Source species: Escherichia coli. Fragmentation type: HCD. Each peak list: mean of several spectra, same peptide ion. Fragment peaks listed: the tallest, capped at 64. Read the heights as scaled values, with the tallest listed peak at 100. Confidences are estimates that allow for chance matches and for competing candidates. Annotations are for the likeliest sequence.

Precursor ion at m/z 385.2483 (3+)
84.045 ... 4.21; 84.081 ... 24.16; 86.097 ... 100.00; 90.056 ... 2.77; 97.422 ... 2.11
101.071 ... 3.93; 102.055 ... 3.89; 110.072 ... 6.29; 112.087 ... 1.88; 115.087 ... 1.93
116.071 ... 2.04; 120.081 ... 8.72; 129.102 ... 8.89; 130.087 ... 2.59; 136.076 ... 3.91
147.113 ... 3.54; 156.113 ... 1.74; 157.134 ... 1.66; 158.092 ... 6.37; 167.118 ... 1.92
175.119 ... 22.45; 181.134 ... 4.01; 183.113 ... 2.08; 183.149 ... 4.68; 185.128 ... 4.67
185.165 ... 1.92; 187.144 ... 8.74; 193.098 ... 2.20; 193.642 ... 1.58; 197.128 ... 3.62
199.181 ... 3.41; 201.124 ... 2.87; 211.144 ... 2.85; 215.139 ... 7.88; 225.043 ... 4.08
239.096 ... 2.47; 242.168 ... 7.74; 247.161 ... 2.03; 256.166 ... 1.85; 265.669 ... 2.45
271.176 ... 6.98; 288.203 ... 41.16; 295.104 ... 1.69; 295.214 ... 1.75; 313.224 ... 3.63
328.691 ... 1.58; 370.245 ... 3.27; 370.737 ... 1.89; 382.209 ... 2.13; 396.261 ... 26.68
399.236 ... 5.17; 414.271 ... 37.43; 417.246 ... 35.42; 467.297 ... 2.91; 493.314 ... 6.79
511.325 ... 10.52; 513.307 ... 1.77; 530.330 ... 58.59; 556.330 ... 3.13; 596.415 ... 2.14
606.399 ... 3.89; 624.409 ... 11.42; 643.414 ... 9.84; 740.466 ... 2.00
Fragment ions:
mz,ion
175.119,y1 +R
288.203,y2 +I
417.246,y3 +E
530.330,y4 +L
265.669,y4++
643.414,y5 +L
740.466,y6 +P
370.737,y6++
313.224,b3 +KAL
414.271,b4 +T
511.325,b5 +P
256.166,b5++
624.409,b6 +L
158.092,y1-NH3
271.176,y2-NH3
399.236,y3-H2O
183.113,b2-NH3
295.214,b3-H2O
396.261,b4-H2O
493.314,b5-H2O
247.161,b5-H2O++
606.399,b6-H2O
596.415,a6
157.134,internal-AL-CO
183.149,internal-PL-CO
185.128,internal-AL
187.144,internal-LT-CO
197.128,internal-LT-H2O
211.144,internal-PL
215.139,internal-LT
84.045,E-H2O immonium
84.081,K-NH3 immonium
86.097,L/I immonium
102.055,E immonium
112.087,R-NH3 immonium
Top hit: KALTPLLEIR
Assignment confidence: 99%
Molecular formula: C53H96N14O14
Calculated monoisotopic mass: 1152.7230 Da
Share of listed intensity explained: 83%
Protein: Putrescine transport ATP-binding protein PotG (potG, P31134)
Residues: 14-23